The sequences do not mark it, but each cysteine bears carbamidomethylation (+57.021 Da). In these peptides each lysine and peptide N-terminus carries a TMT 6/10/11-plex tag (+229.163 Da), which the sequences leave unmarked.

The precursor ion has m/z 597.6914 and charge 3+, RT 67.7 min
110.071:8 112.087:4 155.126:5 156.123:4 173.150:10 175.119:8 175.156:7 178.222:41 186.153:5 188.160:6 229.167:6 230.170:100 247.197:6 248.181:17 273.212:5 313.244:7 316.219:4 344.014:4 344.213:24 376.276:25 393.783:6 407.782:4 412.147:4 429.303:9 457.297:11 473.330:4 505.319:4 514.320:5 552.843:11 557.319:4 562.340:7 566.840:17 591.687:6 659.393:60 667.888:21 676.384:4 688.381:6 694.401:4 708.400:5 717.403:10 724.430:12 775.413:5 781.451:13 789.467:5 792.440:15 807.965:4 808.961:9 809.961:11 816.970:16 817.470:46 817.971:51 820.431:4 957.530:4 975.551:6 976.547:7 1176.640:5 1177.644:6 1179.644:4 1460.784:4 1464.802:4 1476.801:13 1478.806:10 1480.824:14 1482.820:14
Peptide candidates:
1. NIGSSSKPGEK (0.99)
Chemical formula: C69[13C]12H138N17[15N]3O24
Organism: Mus musculus
Precursor neutral mass: 1790.052 Da
Order taken from the database: none
Peaks accounted for: whole tag 230.170, y4 659.393, y1 376.276, b1 344.213, y9++ 667.888, b7++ 566.840, y10++ 724.430, b2 457.297, a2 429.303, y3 562.340, b5 688.381, prec-H2O+++ 591.687, b10++ 708.400, b6 775.413, b3 514.320, a1 316.219, y2 505.319

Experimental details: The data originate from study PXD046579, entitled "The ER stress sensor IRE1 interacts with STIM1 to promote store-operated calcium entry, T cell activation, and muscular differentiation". Sampled organism(s): Mus musculus. Sample conditions: strain: mouse embryonic fibroblasts; material: cells; medium: 25 mM glucose medium; extract: Fe-NTA phosphopeptide enrichment; mixed genotypes: IRE1 knockout and IRE1 knockout with IRE1-HA re-expression. Protein digestion was performed with trypsin. Setup: Orbitrap Fusion Lumos, HCD.